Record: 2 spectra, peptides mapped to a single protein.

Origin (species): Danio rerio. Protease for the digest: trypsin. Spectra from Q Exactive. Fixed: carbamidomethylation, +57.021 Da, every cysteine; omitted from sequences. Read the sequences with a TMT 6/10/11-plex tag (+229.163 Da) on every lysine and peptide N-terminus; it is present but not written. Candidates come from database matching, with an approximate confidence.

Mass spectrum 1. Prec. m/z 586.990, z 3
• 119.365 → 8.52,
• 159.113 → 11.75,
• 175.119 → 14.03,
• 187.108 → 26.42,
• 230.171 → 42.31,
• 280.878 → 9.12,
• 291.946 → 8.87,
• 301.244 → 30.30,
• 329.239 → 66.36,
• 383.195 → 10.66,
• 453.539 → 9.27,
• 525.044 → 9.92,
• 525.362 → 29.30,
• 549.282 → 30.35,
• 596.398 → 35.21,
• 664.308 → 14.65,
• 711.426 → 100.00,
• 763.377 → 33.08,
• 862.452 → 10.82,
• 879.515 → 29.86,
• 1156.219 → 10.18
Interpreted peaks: 711.426 = b5+; 329.239 = b1+; 230.171 = intact tag; 596.398 = b4+; 763.377 = y6+; 549.282 = y4+; 301.244 = a1+; 879.515 = b7-H2O+; 525.362 = b3+; 187.108 = internal-VS; 664.308 = y5+; 175.119 = y1+; 159.113 = internal-VS-CO; 862.452 = y7+; 383.195 = internal-PVAD
Peptide: VPVADVSVVDLTCR 99%

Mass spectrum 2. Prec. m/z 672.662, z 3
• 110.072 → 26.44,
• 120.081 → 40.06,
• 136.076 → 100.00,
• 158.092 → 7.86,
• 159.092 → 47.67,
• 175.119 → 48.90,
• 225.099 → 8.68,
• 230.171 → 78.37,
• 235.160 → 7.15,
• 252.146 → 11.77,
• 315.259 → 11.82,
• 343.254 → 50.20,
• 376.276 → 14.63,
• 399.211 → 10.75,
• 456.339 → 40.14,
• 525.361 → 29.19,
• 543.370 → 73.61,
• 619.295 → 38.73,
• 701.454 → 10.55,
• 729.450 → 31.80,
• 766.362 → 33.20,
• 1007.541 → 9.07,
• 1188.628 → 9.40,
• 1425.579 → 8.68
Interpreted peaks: 136.076 = Imm-Y; 230.171 = intact tag; 543.370 = b3+; 343.254 = b1+; 175.119 = y1+; 159.092 = Imm-W; 456.339 = b2+; 120.081 = Imm-F; 619.295 = y5+; 766.362 = y6+; 729.450 = b4+; 525.361 = b3-H2O+; 110.072 = Imm-H; 315.259 = a1+; 399.211 = y3+; 701.454 = a4+; 1007.541 = b6+; 225.099 = internal-SH; 158.092 = y1-NH3+
Peptide: LISWYDNEFGYSHR 99%

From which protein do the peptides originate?
Glyceraldehyde-3-phosphate dehydrogenase 2 (gapdh-2, Q5MJ86).

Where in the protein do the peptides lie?
VPVADVSVVDLTCR (235-248), LISWYDNEFGYSHR (310-323).

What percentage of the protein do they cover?
28/335 residues (8%).